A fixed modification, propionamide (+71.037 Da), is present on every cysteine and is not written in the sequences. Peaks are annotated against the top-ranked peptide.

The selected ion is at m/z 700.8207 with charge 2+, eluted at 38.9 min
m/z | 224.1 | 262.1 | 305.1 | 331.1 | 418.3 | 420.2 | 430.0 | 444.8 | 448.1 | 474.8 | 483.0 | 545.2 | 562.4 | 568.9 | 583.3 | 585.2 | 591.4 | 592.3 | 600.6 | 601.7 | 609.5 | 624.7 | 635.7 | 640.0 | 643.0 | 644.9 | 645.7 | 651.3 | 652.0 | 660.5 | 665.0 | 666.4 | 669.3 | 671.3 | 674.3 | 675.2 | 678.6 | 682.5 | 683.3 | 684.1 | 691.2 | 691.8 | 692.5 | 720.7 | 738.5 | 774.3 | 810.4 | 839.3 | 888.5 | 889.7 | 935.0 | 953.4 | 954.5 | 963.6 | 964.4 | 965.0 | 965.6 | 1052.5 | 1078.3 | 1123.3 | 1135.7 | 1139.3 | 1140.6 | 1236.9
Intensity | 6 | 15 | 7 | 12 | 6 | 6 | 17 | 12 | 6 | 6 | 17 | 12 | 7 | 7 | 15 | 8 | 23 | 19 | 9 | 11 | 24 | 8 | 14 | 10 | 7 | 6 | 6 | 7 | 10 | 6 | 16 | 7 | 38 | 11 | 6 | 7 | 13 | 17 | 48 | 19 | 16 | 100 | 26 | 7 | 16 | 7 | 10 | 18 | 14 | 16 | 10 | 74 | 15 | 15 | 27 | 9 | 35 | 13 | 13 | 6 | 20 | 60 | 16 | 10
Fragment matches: 691.8 parent-H2O^2; 953.4 y_8; 1139.3 y_10; 591.4 y_5; 839.3 y_7; 430.0 b_4-H2O; 738.5 y_6; 954.5 y_8 isotope; 262.1 b_2; 1052.5 y_9; 331.1 b_3-H2O; 545.2 b_5-NH3; 810.4 b_7; 562.4 b_5; 448.1 b_4
Shortlist:
1. NM[Oxidation]SVNTFDEVTK [0.99]
Modified residues: oxidation on M2 | Calculated monoisotopic mass: 1399.6289 Da | Mass error: -1.5 ppm | Matched intensity: 38% | Backbone bonds with an ion: 6 of 11 | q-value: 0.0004 | From protein: Large ribosomal subunit protein uL2 (rplB, A0A4V1GM18) | Protein positions: 15-26 | Observed mass: 1399.627 Da | Order not fixed by the main ion series: N1-M2, D8-K12

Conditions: Source organism: Eubacterium maltosivorans. The sample: material: cells; time: late exponential phase. For digestion, trypsin was used. Instrument: LTQ Orbitrap; fragmentation: CID. Expect fragment mass errors of up to 0.5 m/z.